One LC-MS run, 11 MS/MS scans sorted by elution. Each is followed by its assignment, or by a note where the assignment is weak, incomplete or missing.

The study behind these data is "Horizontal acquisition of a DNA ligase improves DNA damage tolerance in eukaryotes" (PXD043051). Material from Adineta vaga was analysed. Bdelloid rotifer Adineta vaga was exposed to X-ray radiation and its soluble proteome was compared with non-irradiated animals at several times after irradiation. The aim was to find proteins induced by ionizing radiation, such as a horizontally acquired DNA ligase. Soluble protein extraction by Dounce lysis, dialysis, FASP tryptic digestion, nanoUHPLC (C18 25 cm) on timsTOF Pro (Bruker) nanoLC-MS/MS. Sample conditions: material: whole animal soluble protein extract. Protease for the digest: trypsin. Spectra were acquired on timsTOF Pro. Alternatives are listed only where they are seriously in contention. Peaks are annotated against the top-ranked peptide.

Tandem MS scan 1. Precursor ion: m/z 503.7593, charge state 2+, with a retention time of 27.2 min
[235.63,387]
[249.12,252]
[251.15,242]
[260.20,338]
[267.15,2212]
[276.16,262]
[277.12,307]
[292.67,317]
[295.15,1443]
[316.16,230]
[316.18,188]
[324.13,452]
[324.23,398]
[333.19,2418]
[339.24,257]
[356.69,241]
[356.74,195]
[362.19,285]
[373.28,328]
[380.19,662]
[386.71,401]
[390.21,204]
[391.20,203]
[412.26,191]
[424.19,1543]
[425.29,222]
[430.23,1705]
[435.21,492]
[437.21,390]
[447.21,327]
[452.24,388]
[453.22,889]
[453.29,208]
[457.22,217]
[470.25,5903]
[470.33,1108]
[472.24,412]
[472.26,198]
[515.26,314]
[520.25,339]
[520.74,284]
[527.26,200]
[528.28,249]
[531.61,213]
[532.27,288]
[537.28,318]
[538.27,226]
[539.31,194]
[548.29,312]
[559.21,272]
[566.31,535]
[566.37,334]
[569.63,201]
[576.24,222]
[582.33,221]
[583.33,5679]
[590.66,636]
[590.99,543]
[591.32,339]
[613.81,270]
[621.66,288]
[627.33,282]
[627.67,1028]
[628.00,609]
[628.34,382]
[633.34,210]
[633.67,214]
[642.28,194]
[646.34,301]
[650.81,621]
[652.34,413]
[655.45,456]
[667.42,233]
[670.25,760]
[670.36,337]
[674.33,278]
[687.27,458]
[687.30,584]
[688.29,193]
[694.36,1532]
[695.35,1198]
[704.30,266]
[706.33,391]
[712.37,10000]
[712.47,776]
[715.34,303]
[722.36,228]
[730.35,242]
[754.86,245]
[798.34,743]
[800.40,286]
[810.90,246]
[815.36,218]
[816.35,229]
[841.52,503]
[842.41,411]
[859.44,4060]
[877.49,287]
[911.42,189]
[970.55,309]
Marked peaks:
y2: 276.16
y3: 333.19
y4: 470.25
y4++: 235.63
y5: 583.33
y6: 712.37
y6++: 356.69
y7: 859.44
y7++: 430.23
b2: 295.15
b3: 424.19
b4: 537.28
b5: 674.33
y3-NH3: 316.16
y4-H2O: 452.24
y4-NH3: 453.22
y5-NH3: 566.31
y6-H2O: 694.36
y6-NH3: 695.35
y7-NH3: 842.41
a2: 267.15
a5: 646.34
int. FE-CO: 249.12
int. LH: 251.15
int. FE: 277.12
int. ELH-H2O: 362.19
int. ELH: 380.19
int. ELHG: 437.21
int. FELH: 527.26
Ranked matches: {"FFELHGSR[Methyl]": "85%"}
Mods: methylation on R8
Precursor mass error: +0.8 ppm
Explained intensity: 64%
Bonds covered: 6 of 7
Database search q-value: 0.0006
Measured neutral mass: 1005.504 Da
Order taken from the database: S7-R8

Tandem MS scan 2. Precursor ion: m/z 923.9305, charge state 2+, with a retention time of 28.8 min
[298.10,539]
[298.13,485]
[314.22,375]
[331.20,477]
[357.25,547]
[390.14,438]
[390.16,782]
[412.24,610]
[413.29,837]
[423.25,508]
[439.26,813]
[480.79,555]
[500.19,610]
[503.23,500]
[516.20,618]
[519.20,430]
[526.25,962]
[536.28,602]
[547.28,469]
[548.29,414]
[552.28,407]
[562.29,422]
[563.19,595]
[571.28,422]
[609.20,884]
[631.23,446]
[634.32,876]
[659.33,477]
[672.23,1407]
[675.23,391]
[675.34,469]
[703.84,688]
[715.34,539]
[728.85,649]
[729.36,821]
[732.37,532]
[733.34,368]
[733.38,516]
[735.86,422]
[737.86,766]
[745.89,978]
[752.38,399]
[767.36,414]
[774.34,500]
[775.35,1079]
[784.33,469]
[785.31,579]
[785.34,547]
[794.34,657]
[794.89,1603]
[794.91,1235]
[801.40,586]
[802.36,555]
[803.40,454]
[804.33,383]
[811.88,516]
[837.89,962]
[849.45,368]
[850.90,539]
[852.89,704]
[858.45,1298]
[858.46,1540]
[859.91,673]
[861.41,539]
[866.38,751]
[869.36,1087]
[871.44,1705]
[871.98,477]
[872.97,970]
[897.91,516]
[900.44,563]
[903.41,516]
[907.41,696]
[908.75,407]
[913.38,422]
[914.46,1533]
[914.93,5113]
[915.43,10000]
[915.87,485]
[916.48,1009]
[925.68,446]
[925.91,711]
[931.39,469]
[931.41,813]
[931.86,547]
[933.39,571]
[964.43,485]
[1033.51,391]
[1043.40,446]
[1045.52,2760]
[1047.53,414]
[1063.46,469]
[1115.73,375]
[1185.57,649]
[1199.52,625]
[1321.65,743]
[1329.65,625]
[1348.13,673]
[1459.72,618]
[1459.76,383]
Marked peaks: no ion series assigned
Ranked matches: unknown
Measured neutral mass: 1845.846 Da

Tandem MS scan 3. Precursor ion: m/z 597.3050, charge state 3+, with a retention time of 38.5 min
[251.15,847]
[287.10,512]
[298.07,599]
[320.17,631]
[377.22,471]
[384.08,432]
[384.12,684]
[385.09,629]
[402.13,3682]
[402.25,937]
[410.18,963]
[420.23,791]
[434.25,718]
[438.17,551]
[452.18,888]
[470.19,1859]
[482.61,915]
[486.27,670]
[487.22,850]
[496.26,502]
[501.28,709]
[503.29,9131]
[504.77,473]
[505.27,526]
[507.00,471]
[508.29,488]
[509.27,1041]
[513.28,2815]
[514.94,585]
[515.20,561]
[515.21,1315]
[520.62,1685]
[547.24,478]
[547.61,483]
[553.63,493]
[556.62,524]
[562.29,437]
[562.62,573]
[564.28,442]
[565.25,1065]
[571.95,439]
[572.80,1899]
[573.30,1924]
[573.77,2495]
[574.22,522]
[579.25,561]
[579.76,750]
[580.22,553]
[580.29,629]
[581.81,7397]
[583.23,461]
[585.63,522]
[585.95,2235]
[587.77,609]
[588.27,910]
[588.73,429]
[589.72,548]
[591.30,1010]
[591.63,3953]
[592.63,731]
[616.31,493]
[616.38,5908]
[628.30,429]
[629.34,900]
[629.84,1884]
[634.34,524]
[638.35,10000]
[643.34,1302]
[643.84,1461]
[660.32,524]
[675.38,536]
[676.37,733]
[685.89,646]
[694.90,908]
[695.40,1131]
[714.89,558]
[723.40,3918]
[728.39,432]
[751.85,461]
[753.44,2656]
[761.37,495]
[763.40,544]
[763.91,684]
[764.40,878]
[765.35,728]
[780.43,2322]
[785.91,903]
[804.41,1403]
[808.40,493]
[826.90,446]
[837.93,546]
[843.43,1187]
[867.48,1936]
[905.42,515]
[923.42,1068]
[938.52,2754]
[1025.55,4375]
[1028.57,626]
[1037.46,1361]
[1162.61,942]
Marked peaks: no ion series assigned
Ranked matches: no confident match
Measured neutral mass: 1788.893 Da

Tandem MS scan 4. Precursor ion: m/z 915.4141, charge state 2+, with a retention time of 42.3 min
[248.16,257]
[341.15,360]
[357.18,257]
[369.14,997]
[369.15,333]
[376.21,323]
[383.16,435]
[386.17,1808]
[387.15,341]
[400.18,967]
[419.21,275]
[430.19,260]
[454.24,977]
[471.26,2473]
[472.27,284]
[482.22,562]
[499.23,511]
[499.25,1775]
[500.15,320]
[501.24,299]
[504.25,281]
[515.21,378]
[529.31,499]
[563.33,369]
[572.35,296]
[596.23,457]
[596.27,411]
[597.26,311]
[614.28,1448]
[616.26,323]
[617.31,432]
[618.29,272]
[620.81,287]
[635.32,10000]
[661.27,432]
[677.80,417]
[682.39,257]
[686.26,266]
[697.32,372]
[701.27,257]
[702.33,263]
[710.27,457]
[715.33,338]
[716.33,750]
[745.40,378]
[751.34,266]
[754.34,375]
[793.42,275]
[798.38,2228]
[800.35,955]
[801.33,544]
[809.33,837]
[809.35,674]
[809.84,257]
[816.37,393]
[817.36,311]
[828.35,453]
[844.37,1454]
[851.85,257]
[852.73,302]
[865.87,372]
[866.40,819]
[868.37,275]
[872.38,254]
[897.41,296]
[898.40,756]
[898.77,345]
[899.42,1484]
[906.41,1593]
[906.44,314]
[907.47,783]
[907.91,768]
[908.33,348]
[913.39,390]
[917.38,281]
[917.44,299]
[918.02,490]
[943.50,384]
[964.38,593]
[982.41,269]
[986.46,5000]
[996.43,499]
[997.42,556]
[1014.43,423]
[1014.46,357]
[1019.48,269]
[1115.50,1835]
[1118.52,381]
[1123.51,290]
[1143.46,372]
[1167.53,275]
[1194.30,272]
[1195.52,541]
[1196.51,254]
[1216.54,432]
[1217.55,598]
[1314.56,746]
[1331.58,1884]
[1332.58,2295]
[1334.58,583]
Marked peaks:
y5: 635.32
y6: 798.38
y8: 986.46
y9: 1115.50
y10: 1216.54
y11: 1331.58
y13++: 751.34
y15++: 865.87
b4: 386.17
b5: 499.25
b6: 614.28
b7: 715.33
b8: 844.37
b11: 1195.52
y5-H2O: 617.31
y5-NH3: 618.29
y7-NH3: 868.37
y11-NH3: 1314.56
y14-NH3++: 800.35
b4-NH3: 369.14
b5-NH3: 482.22
b6-H2O: 596.27
b6-NH3: 597.26
b7-H2O: 697.32
b10-H2O: 1014.43
a5: 471.26
a8: 816.37
precursor-H2O++: 906.41
int. NN[Deamidated]GI: 400.18
y10 iso1: 1217.55
y11 iso1: 1332.58
Ranked matches: {"VNN[Deamidated]GIDTETSYPYEAR": "65%", "VN[Deamidated]NGIDTETSYPYEAR": "30%"}
Measured neutral mass: 1828.814 Da

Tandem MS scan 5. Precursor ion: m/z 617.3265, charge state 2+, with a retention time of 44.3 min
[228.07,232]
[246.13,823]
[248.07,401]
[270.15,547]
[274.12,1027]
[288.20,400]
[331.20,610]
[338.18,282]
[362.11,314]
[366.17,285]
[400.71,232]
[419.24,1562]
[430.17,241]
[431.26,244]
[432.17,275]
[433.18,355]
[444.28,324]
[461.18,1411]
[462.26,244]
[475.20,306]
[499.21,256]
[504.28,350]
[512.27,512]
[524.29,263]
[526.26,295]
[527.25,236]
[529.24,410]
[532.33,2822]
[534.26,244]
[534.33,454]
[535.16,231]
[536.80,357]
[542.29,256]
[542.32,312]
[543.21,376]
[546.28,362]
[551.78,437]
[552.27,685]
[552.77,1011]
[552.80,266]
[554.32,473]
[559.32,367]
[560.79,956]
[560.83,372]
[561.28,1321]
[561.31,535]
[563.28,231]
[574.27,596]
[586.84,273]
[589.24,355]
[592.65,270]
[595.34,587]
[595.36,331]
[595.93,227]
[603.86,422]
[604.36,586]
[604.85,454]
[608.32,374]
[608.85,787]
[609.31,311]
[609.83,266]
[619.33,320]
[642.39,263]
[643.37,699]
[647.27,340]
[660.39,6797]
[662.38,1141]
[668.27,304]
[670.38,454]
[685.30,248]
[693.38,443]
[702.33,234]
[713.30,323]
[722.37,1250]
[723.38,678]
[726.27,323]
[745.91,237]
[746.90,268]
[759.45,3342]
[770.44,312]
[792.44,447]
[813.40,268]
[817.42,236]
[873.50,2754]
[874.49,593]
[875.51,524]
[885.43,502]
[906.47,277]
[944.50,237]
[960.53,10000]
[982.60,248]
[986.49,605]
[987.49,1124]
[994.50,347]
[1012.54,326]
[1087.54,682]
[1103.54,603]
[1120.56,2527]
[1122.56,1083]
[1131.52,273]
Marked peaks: no ion series assigned
Ranked matches: unidentified
Measured neutral mass: 1232.638 Da

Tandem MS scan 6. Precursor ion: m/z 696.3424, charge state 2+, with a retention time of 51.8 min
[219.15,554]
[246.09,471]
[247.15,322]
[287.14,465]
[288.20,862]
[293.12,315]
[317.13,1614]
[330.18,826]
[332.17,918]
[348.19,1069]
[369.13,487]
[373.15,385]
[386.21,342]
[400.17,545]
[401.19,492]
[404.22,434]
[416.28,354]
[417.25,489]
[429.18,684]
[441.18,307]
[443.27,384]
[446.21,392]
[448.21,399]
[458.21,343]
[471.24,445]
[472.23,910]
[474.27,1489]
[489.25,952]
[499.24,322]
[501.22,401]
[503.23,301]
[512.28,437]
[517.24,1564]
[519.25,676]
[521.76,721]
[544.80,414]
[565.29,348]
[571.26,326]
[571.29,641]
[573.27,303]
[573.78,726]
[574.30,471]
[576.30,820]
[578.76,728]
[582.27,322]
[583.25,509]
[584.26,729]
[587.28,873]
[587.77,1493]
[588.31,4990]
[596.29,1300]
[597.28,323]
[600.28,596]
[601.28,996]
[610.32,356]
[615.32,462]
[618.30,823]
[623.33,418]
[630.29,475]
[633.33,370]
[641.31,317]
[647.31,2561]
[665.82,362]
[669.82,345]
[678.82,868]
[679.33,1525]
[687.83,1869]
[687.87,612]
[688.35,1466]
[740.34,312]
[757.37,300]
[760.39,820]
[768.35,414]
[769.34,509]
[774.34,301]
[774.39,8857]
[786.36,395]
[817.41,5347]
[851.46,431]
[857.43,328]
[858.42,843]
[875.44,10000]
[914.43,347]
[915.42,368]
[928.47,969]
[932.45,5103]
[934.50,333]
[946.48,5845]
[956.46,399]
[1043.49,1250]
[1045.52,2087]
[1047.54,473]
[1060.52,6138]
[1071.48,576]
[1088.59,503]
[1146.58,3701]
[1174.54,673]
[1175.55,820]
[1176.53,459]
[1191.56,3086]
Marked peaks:
y2: 288.20
y3: 417.25
y4: 474.27
y5: 588.31
y6: 774.39
y7: 875.44
y8: 946.48
y9: 1060.52
b3: 332.17
b4: 446.21
b5: 517.24
b6: 618.30
y5-NH3: 571.29
y6-NH3: 757.37
y7-H2O: 857.43
y7-NH3: 858.42
y8-H2O: 928.47
y9-NH3: 1043.49
y9-H2O++: 521.76
b4-NH3: 429.18
b5-H2O: 499.24
b6-H2O: 600.28
b7-H2O: 786.36
a5: 489.25
precursor-NH3++: 687.83
int. NAT: 287.14
Ranked matches: {"ALM[Oxidation]NATWNGEVR[Methyl]": "45%", "ALM[Oxidation]NATWNGE[Methyl]VR": "45%"}
Measured neutral mass: 1390.670 Da

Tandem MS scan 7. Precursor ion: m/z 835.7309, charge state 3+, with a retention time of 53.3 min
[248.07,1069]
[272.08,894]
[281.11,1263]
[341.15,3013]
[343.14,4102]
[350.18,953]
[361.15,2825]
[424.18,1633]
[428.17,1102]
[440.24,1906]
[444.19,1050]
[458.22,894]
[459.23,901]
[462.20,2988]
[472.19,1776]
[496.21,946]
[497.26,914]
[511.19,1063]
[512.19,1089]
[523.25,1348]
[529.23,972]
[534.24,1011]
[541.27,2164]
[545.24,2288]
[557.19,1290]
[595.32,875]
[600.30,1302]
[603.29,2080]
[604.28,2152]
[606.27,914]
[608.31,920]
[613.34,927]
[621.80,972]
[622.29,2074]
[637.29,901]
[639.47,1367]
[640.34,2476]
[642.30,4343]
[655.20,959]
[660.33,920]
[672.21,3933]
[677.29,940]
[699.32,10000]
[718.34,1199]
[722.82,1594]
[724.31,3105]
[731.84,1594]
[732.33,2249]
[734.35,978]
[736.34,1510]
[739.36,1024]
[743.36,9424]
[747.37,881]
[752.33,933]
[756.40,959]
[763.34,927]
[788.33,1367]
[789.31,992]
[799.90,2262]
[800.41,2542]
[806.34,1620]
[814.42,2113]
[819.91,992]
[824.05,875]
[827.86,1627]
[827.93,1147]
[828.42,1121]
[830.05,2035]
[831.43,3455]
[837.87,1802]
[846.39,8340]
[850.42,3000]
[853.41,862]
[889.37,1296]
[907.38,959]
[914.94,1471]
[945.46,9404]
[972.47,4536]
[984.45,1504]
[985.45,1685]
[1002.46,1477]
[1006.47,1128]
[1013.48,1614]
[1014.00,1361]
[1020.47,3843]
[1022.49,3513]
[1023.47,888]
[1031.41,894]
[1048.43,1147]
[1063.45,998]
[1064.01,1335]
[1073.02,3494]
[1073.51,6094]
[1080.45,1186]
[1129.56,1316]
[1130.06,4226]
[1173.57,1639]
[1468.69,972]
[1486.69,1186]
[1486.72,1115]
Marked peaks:
y3: 440.24
y5: 642.30
y6: 699.32
y7: 846.39
y8: 945.46
y13: 1486.69
y18++: 1022.49
y19++: 1073.02
y20++: 1129.56
b2: 248.07
b3: 361.15
b4: 462.20
y11-H2O++: 621.80
y11-NH3++: 622.29
y13-H2O: 1468.69
y18-H2O++: 1013.48
y19-H2O++: 1064.01
b3-H2O: 343.14
b4-H2O: 444.19
b5-H2O: 545.24
b7-H2O: 789.31
precursor-NH3+++: 830.05
Ranked matches: {"C[Carbamidomethyl]SLTTDEVLPEN[Deamidated]TVVFGSDHQR": "55%", "C[Carbamidomethyl]SLTTDEVLPENTVVFGSDHQR with an M+1 precursor": "35%"}
Protein: Dynactin subunit 6 (EDS130_LOCUS11979, A0A814CSD1)
Measured neutral mass: 2504.171 Da

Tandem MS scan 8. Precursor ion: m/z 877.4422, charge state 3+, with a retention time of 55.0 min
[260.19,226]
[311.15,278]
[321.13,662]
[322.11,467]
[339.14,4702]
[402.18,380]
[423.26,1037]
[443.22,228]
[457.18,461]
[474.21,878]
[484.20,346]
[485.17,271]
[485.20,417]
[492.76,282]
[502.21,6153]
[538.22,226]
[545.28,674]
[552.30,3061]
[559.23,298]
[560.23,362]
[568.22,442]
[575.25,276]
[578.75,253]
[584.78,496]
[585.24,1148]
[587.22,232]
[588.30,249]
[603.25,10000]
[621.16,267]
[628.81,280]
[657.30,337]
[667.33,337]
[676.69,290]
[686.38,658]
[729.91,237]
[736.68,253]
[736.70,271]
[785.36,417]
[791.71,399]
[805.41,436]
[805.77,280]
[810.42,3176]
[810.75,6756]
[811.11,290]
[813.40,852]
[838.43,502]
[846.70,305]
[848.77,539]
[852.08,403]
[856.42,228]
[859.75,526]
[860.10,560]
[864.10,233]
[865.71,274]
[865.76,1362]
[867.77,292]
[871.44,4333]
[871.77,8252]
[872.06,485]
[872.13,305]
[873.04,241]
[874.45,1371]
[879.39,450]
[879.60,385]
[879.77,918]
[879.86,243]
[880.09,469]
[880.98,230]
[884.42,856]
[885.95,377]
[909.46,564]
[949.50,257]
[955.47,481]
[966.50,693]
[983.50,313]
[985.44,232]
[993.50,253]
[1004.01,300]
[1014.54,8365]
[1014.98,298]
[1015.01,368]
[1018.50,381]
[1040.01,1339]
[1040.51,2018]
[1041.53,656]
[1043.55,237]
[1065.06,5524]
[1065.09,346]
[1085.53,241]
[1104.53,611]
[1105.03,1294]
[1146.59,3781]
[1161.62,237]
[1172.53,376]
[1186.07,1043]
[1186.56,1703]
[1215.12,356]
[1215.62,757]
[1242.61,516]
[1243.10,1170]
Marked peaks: no ion series assigned
Ranked matches: none found
Measured neutral mass: 2629.305 Da

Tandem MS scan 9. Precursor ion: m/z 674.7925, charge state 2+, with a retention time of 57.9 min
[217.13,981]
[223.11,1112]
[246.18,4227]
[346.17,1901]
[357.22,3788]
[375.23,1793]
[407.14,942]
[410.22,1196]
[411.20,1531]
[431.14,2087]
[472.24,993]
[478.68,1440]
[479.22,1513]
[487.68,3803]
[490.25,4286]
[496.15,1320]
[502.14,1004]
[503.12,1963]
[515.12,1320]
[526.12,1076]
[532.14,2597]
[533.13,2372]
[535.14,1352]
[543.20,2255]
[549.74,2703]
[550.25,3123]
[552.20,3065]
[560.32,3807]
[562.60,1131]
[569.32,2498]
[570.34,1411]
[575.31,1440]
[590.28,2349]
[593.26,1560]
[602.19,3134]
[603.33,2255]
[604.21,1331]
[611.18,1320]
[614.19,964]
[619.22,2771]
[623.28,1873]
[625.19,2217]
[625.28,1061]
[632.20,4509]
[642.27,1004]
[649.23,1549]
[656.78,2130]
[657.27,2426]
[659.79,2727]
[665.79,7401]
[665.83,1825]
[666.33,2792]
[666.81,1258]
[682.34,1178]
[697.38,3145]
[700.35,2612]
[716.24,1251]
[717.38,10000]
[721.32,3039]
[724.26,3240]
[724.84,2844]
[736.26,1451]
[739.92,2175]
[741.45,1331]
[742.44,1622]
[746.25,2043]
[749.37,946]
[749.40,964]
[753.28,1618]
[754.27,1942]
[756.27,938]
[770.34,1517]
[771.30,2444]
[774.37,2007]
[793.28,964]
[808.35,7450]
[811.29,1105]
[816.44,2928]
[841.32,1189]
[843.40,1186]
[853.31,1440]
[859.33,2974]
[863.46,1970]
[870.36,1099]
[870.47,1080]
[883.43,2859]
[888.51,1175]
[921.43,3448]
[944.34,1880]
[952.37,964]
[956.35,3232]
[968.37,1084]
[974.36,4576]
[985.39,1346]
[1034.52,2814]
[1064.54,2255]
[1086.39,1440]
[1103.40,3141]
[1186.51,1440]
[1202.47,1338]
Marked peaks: no ion series assigned
Ranked matches: no peptide assigned
Measured neutral mass: 1347.570 Da

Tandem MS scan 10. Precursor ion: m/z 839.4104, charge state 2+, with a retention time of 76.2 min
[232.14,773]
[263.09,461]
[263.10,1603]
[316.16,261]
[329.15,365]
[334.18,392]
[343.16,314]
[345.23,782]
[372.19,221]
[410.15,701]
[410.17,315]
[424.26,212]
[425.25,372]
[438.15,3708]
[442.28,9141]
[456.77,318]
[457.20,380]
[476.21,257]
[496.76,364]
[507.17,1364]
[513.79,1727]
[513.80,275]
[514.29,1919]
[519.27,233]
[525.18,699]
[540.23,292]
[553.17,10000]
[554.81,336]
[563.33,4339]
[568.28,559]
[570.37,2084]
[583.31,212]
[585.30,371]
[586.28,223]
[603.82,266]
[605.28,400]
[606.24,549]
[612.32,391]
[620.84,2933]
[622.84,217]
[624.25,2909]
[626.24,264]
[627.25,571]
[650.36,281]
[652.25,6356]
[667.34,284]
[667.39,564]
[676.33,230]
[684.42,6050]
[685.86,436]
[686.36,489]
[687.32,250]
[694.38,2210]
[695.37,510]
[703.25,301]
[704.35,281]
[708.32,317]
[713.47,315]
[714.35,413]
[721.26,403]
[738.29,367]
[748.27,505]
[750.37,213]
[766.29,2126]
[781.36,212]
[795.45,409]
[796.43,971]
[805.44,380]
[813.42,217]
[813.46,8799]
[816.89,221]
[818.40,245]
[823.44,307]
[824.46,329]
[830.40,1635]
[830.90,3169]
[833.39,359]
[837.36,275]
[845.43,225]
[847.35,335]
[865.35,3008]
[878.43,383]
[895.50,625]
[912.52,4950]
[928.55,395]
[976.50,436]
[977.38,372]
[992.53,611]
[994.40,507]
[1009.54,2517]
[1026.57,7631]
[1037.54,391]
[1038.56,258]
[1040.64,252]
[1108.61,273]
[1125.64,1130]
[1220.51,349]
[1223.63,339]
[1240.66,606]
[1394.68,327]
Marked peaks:
y2: 232.14
y3: 345.23
y4: 442.28
y5: 570.37
y6: 667.39
y7: 796.43
y8: 895.50
y9: 1009.54
y10: 1108.61
y10++: 554.81
y11: 1223.63
y11++: 612.32
y12++: 685.86
y4-NH3: 425.25
y6-NH3: 650.36
y9-NH3: 992.53
y9-NH3++: 496.76
y11-NH3++: 603.82
b6-NH3: 766.29
b7-NH3: 865.35
b8-NH3: 994.40
precursor-H2O++: 830.40
precursor-NH3++: 830.90
int. DVN: 329.15
int. NVE: 343.16
int. FFD: 410.17
int. FDVN: 476.21
y12++ iso1: 686.36
Ranked matches: {"C[Carbamidomethyl]FFDVNVED[Dehydrated]KPLGR": "90%"}
Mods: carbamidomethylation on C1 and dehydration on D9
Precursor mass error: +4.9 ppm
Explained intensity: 28%
Bonds covered: 11 of 13
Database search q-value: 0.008
Measured neutral mass: 1676.806 Da
Order taken from the database: C1-F2, G13-R14

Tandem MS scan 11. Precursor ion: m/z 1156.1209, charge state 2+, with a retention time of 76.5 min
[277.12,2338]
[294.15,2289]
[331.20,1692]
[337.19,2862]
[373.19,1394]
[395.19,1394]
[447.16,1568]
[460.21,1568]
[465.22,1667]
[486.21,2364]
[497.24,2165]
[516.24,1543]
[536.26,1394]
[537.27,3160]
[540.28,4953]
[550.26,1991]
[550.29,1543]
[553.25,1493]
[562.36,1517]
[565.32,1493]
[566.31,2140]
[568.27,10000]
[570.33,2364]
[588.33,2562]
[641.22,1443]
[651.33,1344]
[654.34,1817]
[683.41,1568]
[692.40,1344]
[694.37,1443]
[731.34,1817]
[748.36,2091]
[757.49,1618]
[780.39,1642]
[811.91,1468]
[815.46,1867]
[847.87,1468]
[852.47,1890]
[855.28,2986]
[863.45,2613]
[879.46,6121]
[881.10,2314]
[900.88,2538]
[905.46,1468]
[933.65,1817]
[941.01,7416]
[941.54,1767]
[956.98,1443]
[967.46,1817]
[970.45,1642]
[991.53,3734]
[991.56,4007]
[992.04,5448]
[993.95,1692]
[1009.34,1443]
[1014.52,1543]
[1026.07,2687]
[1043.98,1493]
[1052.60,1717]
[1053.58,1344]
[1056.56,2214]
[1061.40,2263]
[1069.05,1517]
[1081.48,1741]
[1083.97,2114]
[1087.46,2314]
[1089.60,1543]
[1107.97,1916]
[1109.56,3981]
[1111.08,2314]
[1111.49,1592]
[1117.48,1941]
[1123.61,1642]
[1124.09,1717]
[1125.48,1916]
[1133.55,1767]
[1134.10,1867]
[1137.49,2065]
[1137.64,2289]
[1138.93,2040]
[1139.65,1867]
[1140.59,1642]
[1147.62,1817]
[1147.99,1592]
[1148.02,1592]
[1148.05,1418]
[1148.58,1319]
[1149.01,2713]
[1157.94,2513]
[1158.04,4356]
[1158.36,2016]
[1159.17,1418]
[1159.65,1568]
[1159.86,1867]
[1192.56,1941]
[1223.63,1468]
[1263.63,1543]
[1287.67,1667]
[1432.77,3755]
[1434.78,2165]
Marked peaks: no ion series assigned
Ranked matches: no reliable match
Measured neutral mass: 2310.227 Da